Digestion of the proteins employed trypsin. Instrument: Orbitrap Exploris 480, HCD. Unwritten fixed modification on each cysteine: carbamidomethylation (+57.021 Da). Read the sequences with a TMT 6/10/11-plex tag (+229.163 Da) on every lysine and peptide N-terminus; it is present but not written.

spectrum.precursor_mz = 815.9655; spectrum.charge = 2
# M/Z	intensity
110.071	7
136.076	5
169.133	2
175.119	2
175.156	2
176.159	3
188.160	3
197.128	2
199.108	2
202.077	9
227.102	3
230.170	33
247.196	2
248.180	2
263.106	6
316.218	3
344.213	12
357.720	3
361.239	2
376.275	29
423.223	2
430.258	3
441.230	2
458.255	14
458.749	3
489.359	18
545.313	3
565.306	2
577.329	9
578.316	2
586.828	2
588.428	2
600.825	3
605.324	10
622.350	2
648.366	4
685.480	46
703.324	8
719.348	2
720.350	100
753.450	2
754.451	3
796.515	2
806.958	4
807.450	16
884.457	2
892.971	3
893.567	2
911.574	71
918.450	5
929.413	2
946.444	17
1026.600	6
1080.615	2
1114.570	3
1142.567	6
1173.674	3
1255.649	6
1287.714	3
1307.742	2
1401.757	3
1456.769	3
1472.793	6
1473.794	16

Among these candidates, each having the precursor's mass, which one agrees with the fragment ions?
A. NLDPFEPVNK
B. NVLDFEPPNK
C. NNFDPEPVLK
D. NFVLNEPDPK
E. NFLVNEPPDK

C
Tally of matched b and y ions: 4 for A, 4 for B, 15 for C, 4 for D and 4 for E.

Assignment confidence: firm
Matched peaks: 169.13 int PV-28, 197.13 int PV, 199.11 int PE-28, 227.10 int PE, 230.17 whole tag, 316.22 a1, 344.21 b1, 376.28 y1, 423.22 int PEPV, 430.26 a2, 441.23 b2-17, 458.26 b2, 489.36 y2, 577.33 a3, 588.43 y3, 605.32 b3, 685.48 y4, 703.32 b4-17, 720.35 b4, 796.52 y5-18, 806.96 precursor-18^2, 807.45 precursor-17^2, 893.57 y6-18, 911.57 y6, 918.45 a6, 929.41 b6-17, 946.44 b6, 1026.60 y7, 1114.57 a8, 1142.57 b8, 1173.67 y8, 1255.65 b9, 1287.71 y9